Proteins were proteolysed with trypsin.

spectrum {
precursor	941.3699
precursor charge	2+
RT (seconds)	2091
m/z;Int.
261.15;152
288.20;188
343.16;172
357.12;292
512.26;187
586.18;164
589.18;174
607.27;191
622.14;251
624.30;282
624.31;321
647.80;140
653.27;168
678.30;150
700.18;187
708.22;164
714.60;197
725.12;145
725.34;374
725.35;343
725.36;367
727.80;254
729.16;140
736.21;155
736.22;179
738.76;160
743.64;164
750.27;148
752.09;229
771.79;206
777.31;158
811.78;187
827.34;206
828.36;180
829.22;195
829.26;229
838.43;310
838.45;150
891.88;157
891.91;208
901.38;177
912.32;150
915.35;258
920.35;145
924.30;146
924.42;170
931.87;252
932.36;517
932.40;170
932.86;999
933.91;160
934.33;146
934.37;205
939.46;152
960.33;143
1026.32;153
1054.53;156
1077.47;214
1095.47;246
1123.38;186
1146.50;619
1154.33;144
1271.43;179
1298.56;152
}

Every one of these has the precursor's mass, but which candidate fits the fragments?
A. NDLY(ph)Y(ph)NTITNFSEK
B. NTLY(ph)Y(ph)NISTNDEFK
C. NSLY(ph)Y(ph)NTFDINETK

A. b and y ions that find a matching peak: 7 for A, 0 for B and 0 for C.

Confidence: high, 95%
Ion assignments: 343.16 b3 | 586.18 b4 | 607.27 y5-NH3 | 624.30 y5 | 725.35 y6 | 829.22 b5 | 838.43 y7 | 932.36 precursor-H2O(2+) | 932.86 precursor-NH3(2+) | 939.46 y8 | 1026.32 b7-H2O